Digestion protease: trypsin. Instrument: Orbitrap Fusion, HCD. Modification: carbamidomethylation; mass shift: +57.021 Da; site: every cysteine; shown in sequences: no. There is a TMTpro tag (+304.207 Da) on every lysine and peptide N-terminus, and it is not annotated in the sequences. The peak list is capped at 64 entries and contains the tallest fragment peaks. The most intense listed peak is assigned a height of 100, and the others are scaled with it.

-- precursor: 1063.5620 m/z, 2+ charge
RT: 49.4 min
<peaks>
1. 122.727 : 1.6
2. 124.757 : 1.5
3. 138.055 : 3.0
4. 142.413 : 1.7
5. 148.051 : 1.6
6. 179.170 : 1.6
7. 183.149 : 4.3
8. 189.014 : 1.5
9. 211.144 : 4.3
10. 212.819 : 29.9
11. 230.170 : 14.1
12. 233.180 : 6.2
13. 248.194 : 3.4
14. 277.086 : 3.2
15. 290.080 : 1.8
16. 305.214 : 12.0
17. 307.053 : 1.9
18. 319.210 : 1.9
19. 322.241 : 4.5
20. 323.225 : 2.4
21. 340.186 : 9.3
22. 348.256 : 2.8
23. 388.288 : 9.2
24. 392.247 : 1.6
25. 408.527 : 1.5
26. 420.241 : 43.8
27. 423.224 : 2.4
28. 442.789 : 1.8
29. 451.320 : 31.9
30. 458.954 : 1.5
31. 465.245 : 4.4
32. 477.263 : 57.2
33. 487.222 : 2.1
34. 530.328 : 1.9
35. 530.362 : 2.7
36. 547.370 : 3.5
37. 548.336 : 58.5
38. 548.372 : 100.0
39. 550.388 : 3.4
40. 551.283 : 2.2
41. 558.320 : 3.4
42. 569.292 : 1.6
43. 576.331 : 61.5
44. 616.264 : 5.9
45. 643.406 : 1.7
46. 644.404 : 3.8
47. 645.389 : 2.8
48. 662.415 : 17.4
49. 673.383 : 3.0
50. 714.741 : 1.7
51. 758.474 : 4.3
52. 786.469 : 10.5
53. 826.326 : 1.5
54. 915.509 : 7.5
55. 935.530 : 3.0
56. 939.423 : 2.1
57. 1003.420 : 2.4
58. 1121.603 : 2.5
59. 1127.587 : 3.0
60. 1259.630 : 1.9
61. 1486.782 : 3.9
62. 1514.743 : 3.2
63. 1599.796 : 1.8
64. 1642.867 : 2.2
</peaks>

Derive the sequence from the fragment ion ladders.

A neutral mass of 2125.109 Da follows from the precursor at m/z 1063.5620 with charge 2+.

Series: y; read from: C-terminus; start: water plus a proton (19.018):
y1 451.320: +432.302 = K(+304.21)
y2 548.372: +97.052 = P
y3 662.415: +114.043 = N
y5 935.530: +273.115 = a gap that fits C(+57.02) + L/I, or S + W (order open)
From the last y ion to the whole peptide (MH+): 1190.59 = a gap (residues unknown)

b fragments, read from the N-terminus, starting with one proton (1.007):
b1 420.241: +419.234 = D with the terminal +304.21
b2 477.263: +57.022 = G
b3 576.331: +99.068 = V
b4 673.383: +97.052 = P
b5 786.469: +113.086 = L/I
b6 915.509: +129.040 = E

Joining the ladders at b 915.509 and y 935.530: 276.08 = a gap that fits E + M(+15.99) (order open)

These steps get as far as DGVPLE[276.08 Da][273.115 Da]NPK, leaving the gaps open. L = Leu or Ile.

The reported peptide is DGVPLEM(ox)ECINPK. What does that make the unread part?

- M(ox)E: calculated 276.078, observed 276.08
- C(cam)I: calculated 273.115, observed 273.115
Its calculated mass is 2125.104 Da, and the precursor gives 2125.109.

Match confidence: 99%
Assignments:
* 183.149 = int. PL-CO
* 211.144 = int. PL
* 277.086 = int. EM(ox)
* 290.080 = int. EC
* 305.214 = intact tag
* 340.186 = int. PLE
* 392.247 = a1
* 420.241 = b1
* 451.320 = y1
* 477.263 = b2
* 487.222 = int. PLEM(ox)
* 530.362 = y2-H2O
* 548.336 = a3
* 548.372 = y2
* 558.320 = b3-H2O
* 576.331 = b3
* 616.264 = int. PLEM(ox)E
* 644.404 = y3-H2O
* 645.389 = y3-NH3
* 662.415 = y3
* 673.383 = b4
* 758.474 = y4-NH3
* 786.469 = b5
* 915.509 = b6
* 935.530 = y5
* 1127.587 = b8-CH4SO
* 1486.782 = y10-CH4SO
* 1514.743 = b11-CH4SO